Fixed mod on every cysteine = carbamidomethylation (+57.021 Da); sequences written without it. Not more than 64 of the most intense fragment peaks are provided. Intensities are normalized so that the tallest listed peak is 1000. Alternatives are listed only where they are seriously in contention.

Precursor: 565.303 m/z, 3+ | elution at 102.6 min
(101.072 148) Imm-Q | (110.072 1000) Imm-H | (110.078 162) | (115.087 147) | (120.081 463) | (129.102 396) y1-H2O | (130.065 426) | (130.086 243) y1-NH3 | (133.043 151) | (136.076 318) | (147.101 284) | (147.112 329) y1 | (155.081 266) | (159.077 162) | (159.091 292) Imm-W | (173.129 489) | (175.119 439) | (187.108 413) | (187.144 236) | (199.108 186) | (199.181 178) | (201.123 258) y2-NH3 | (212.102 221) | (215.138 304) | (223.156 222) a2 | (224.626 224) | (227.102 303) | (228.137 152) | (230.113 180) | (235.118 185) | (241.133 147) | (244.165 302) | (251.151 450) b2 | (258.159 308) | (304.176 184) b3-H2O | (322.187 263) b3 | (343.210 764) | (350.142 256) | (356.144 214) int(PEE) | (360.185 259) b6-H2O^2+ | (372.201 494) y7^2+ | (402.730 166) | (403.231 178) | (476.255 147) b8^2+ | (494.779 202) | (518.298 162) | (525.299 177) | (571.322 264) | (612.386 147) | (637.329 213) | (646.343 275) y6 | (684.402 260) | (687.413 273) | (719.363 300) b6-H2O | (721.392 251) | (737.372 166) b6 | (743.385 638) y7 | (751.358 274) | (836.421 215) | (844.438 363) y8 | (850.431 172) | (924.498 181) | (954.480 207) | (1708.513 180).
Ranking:
* HLAWQTLTPEEVAAK (99%)
Explained intensity: 37%; Bonds covered: 7 of 14; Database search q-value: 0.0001; Source protein: Deleted in lung and esophageal cancer protein 1 Ig-like domain-containing protein (CHLRE_06g296850v5, A0A2K3DQM4); Protein positions: 189-203; Neutral mass: 1692.887 Da; Order not shown by the fragments: H1-L2, W4-T6, E10-A14

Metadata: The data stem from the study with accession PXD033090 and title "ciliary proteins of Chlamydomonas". This one is from Chlamydomonas reinhardtii. The sample: strain: 21gr (CC-1690, mt+); genotype: wild type; material: cilia. Cleaved with trypsin. Acquisition: HCD on Q Exactive HF.